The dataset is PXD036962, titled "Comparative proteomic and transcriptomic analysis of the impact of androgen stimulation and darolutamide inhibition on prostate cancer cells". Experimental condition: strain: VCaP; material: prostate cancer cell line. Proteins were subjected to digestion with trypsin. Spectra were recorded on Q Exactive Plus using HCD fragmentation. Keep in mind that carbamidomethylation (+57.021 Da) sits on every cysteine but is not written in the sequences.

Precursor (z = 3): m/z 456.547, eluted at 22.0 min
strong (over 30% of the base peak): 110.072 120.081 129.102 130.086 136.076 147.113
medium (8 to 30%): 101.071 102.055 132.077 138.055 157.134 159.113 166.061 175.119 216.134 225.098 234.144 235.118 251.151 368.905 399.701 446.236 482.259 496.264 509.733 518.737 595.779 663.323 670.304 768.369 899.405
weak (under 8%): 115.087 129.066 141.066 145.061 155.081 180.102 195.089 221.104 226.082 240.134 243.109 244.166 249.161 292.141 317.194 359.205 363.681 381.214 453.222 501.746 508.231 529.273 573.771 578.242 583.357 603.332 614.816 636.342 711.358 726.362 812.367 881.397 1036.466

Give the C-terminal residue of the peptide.
K (lysine).

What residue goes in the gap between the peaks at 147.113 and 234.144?
Subtraction gives 87.031, which matches the residue mass of serine (S) (87.032).

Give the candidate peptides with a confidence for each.
IAM(+15.99)HSDSQTFSK
Certainty: 99%

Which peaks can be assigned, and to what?
147.11 = y1; 234.14 = y2; 381.21 = y3; 482.26 = y4; 812.37 = y7; 899.41 = y8; 1036.47 = y9; 518.74 = y9++; 235.12 = b4++; 129.10 = y1-H2O; 130.09 = y1-NH3; 216.13 = y2-H2O; 881.40 = y8-H2O; 509.73 = y9-H2O++; 157.13 = a2; 225.10 = int HS; 101.07 = imm. Q; 110.07 = imm. H; 120.08 = imm. F

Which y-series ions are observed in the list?
y1, y2, y3, y4, y7, y8 and y9.

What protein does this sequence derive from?
Calpain-7 (CAPN7, Q9Y6W3), residues 408 to 419.

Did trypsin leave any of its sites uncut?
There are none.

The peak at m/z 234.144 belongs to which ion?
The peak at m/z 234.144 belongs to y2, i.e. the last 2 residues (SK), charge 1+.